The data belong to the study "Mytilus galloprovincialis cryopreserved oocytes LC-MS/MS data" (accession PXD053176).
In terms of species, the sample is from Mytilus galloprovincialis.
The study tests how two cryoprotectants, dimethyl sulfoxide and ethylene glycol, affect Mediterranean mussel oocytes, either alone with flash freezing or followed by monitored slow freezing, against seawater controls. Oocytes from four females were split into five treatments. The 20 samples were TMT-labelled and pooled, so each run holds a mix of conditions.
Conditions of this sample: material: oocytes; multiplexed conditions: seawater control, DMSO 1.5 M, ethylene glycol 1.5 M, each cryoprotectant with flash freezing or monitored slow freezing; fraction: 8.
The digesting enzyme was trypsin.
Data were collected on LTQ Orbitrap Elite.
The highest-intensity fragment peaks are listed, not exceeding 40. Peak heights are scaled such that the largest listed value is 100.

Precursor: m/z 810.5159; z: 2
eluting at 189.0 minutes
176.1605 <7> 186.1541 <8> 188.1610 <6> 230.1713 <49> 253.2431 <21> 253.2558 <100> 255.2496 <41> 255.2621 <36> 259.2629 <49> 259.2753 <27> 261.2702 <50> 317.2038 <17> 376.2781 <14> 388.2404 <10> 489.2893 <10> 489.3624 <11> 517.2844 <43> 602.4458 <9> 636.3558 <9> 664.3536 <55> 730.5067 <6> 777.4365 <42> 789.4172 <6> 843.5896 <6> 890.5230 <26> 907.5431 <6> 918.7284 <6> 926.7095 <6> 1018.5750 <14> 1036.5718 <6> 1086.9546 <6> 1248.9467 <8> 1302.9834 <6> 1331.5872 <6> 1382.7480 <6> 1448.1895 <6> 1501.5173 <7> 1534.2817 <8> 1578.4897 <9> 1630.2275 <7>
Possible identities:
#1 [TMT6plex]-SAEFLLQLLK[TMT6plex] 99%
Mods: a TMT 6/10/11-plex tag on the N-terminus and a TMT 6/10/11-plex tag on K10; Formula: C71[13C]8H132N14[15N]2O19; Theoretical neutral mass: 1619.0064 Da; Backbone bonds with an ion: 9 of 9; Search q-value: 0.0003; Protein: Large ribosomal subunit protein uL22 (MGAL_10B051120, A0A8B6EA63); Position in protein: 93-102; Organism: Mytilus galloprovincialis; Measured neutral mass: 1619.017 Da
Matched peaks:
376.2781 y1
489.3624 y2
602.4458 y3
730.5067 y4
843.5896 y5
317.2038 b1
388.2404 b2
517.2844 b3
664.3536 b4
777.4365 b5
890.5230 b6
1018.5750 b7
489.2893 a3
636.3558 a4
230.1713 whole tag